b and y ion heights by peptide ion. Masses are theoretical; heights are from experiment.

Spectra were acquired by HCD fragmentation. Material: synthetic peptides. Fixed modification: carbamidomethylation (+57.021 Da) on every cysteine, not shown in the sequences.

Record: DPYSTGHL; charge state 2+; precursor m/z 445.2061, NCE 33
132.10,3% y1;
213.09,41% b2;
269.16,50% y2;
326.18,35% y3;
376.15,9% b3;
387.69,23% y7^2;
427.23,23% y4;
514.26,100% y5;
677.33,64% y6;
774.38,4% y7

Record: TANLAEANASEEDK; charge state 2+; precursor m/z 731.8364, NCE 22
147.11,4% y1;
173.09,17% b2;
262.14,9% y2;
287.14,53% b3;
391.18,8% y3;
400.22,54% b4;
471.26,37% b5;
520.22,9% y4;
588.77,2% y11^2;
600.30,18% b6;
607.26,20% y5;
645.79,43% y12^2;
671.34,11% b7;
678.29,15% y6;
681.31,4% y13^2;
785.38,4% b8;
792.34,33% y7;
856.42,8% b9;
863.37,54% y8;
943.45,3% b10;
992.42,83% y9;
1063.45,100% y10;
1072.49,2% b11;
1176.54,18% y11;
1201.53,2% b12;
1290.58,12% y12;
1316.56,2% b13

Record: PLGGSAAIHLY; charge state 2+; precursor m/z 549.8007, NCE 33
182.08,7% y1;
211.14,50% b2;
268.17,14% b3;
295.17,15% y2;
325.19,8% b4;
402.72,82% b9^2;
412.22,9% b5;
432.22,79% y3;
459.26,13% b10^2;
483.26,5% b6;
501.27,2% y10^2;
545.31,13% y4;
554.29,35% b7;
616.35,8% y5;
667.38,35% b8;
687.38,7% y6;
774.41,5% y7;
804.44,12% b9;
831.44,11% y8;
888.46,100% y9;
1001.54,40% y10

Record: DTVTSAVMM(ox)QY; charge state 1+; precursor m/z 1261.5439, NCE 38
182.08,24% y1;
217.08,100% b2;
310.14,53% y2;
316.15,58% b3;
417.20,69% b4;
457.18,38% y3;
504.23,16% b5;
575.27,69% b6;
674.34,24% b7

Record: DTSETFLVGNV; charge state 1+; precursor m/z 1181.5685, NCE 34
217.08,71% b2;
232.13,17% y2;
289.15,31% y3;
304.11,12% b3;
388.22,25% y4;
433.16,40% b4;
501.30,13% y5;
534.20,88% b5;
648.37,4% y6;
681.27,100% b6;
794.36,67% b7;
893.43,13% b8;
950.45,4% b9

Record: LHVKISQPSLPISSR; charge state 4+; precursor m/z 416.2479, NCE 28
175.12,9% y1;
251.15,18% b2;
262.15,6% y2;
280.16,40% y5^2;
330.86,3% b9^3;
349.18,100% y3;
350.22,4% b3;
403.75,4% b7^2;
452.27,4% b8^2;
462.27,35% y4;
495.79,27% b9^2;
552.33,20% b10^2;
559.32,36% y5;
591.40,3% b5;
678.43,2% b6;
806.49,7% b7;
990.57,3% b9